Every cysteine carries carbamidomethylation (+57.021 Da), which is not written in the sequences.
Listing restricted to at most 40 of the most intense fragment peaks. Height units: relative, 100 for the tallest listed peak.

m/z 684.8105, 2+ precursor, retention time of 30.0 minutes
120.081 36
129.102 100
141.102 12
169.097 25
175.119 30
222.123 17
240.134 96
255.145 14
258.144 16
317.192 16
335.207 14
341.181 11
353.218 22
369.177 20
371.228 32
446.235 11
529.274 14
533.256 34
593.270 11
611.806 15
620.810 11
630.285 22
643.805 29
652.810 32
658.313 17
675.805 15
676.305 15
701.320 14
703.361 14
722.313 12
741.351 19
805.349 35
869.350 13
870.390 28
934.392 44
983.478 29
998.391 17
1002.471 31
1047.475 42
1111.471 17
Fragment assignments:
175.119 → y1 +R
317.192 → y3 +AA
446.235 → y4 +E
593.270 → y5 +M[Oxidation]
722.313 → y6 +E
869.350 → y7 +M[Oxidation]
998.391 → y8 +E
1111.471 → y9 +L
258.144 → b2 +EK
371.228 → b3 +L
529.274 → y5-CH4SO
658.313 → y6-CH4SO
805.349 → y7-CH4SO
934.392 → y8-CH4SO
1047.475 → y9-CH4SO
240.134 → b2-H2O
353.218 → b3-H2O
630.285 → b5-NH3
652.810 → precursor-CH4SO^2
675.805 → precursor-H2O^2
676.305 → precursor-H2O^2 iso1
Peptide candidates:
  EKLEM[Oxidation]EM[Oxidation]EAAR (99%)
Calculated monoisotopic mass: 1367.6061 Da | Bonds covered: 8 of 10 | Protein's organism: Homo sapiens | Measured neutral mass: 1367.606 Da | Residues the ladder does not order: E1-K2

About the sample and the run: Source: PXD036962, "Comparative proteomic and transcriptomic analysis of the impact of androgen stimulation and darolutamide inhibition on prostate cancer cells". Source organism: Homo sapiens. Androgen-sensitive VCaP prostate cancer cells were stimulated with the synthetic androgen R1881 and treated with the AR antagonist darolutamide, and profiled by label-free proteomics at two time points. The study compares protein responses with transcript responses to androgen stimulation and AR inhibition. Recorded for this sample: strain: VCaP; material: prostate cancer cell line. Cleaved with trypsin. Run on Q Exactive Plus, fragmented with HCD.